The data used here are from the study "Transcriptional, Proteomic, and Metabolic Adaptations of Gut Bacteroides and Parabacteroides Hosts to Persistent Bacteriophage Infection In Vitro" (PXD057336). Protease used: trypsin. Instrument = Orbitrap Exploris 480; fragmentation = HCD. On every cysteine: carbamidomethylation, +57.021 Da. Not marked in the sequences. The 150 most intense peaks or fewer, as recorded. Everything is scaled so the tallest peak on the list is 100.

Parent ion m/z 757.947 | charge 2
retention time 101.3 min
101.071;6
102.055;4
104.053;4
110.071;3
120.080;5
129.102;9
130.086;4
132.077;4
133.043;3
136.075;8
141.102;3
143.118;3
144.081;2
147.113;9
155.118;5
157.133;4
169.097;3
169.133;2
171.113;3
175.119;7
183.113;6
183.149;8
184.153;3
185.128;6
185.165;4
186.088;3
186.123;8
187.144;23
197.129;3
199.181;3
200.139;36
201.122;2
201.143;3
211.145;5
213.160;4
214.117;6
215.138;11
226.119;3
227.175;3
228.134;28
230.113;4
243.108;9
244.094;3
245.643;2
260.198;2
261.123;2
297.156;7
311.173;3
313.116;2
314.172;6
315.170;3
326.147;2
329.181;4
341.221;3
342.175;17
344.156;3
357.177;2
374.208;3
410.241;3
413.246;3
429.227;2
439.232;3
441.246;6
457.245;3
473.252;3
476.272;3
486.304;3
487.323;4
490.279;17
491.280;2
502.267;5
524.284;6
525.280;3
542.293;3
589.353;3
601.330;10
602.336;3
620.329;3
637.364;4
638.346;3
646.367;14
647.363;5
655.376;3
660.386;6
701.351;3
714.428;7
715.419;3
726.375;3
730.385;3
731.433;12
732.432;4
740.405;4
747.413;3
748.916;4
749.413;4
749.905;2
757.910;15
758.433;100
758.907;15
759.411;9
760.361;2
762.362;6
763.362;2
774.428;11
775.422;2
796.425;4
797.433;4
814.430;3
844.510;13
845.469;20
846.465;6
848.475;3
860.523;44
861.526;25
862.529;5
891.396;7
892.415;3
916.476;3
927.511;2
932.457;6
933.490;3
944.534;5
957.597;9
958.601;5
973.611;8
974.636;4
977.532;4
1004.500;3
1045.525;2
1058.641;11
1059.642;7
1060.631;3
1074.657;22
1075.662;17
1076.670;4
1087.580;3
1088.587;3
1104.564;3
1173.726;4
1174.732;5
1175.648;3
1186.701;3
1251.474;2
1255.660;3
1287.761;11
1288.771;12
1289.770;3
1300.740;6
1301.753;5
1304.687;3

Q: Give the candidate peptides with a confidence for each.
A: TINQTLIAALDTIK
Estimated confidence: strong

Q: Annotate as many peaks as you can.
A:
- immonium Q, 101.07
- y1-H2O, 129.10
- y1-NH3, 130.09
- y1, 147.11
- a2, 187.14
- b2-H2O, 197.13
- b2, 215.14
- y2, 260.20
- b3-H2O, 311.17
- b3, 329.18
- b4-H2O, 439.23
- b4, 457.25
- y4, 476.27
- y5, 589.35
- y6, 660.39
- y7, 731.43
- y7 isotope, 732.43
- y8, 844.51
- y9, 957.60
- y9 isotope, 958.60
- y10, 1058.64
- y10 isotope, 1059.64
- y11, 1186.70
- y12, 1300.74
- y12 isotope, 1301.75
Likely also present: NINVTIPYIQVIK (2+), giving b2 228.13, b3 342.18, b4 441.25, y4 487.32, b5 542.29, b6 655.38, y7 860.52, y8 973.61, y9 1074.66, y10 1173.73, y11 1287.76